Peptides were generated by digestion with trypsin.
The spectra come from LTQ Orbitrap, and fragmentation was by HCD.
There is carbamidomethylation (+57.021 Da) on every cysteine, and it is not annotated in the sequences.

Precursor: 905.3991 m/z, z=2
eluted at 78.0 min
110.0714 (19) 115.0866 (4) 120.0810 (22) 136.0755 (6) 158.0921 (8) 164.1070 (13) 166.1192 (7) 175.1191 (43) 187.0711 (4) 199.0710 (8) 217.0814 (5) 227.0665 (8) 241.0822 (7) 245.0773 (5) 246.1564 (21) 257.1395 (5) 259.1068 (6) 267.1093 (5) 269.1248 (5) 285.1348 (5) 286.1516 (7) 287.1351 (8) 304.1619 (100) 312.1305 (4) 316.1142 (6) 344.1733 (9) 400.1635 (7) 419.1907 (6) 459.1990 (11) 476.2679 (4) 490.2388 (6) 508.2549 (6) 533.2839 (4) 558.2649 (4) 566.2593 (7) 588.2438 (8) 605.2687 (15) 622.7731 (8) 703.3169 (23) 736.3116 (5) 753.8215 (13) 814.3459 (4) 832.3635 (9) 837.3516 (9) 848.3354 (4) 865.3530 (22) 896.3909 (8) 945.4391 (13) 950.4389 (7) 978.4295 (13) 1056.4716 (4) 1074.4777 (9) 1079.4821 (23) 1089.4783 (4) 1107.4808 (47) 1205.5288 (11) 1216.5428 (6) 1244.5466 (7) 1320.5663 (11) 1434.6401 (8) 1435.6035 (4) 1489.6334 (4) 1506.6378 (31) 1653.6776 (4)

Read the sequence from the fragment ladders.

A neutral mass of 1808.784 Da follows from the precursor at m/z 905.3991 with charge 2+.

Start at 19.018 (water plus a proton) and follow the y series from the C-terminus:
y1 175.1191: +156.1013 = R
y2 304.1619: +129.0428 = E
y3 419.1907: +115.0288 = D
y4 566.2593: +147.0686 = F
y5 703.3169: +137.0576 = H
y6 832.3635: +129.0466 = E
y7 945.4391: +113.0756 = L/I
y8 1074.4777: +129.0386 = E
y9 1205.5288: +131.0511 = M
y10 1320.5663: +115.0375 = D
Last y ion to whole peptide (MH+): 489.22 = a stretch of undetermined residues

Here is the b series, read from the N-terminus and starting from a proton (1.007):
b 490.2388: +489.2315 = a stretch of undetermined residues
b 605.2687: +115.0299 = D
b 736.3116: +131.0429 = M
b 865.3530: +129.0414 = E
b 978.4295: +113.0765 = L/I
b 1107.4808: +129.0513 = E
b 1244.5466: +137.0658 = H
b 1506.6378: +262.0912 = a gap that fits D + F, or M + M (order open)
Last b ion to MH+ minus water: 285.14 = a gap that fits E + R, or V + W (order open)

Sequence with mass gaps: {489.2315}DMELEHFDER. Read L as L or I.

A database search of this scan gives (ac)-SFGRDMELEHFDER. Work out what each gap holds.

- (ac)-SFGR: calculated 489.234, observed 489.2315
The whole peptide comes to 1808.779 Da, against 1808.784 measured.

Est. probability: 0.99
Assigned peaks:
ion	m/z
imm(H)	110.0714
imm(F)	120.0810
y(1)-17	158.0921
y(1)	175.1191
int. DE-28	217.0814
int. DE-18	227.0665
int. DE	245.0773
int. HF-28	257.1395
b(2)-18	259.1068
int. EH	267.1093
int. HF	285.1348
y(2)-18	286.1516
y(2)-17	287.1351
y(2)	304.1619
int. HFD	400.1635
y(3)	419.1907
b(4)	490.2388
y(4)	566.2593
b(5)-17	588.2438
b(5)	605.2687
b(10)^2+	622.7731
y(5)	703.3169
b(6)	736.3116
b(12)^2+	753.8215
y(6)-18	814.3459
y(6)	832.3635
b(7)-17	848.3354
b(7)	865.3530
p-18^2+	896.3909
y(7)	945.4391
a(8)	950.4389
b(8)	978.4295
y(8)-18	1056.4716
y(8)	1074.4777
a(9)	1079.4821
b(9)-18	1089.4783
b(9)	1107.4808
y(9)	1205.5288
a(10)	1216.5428
b(10)	1244.5466
y(10)	1320.5663
b(12)	1506.6378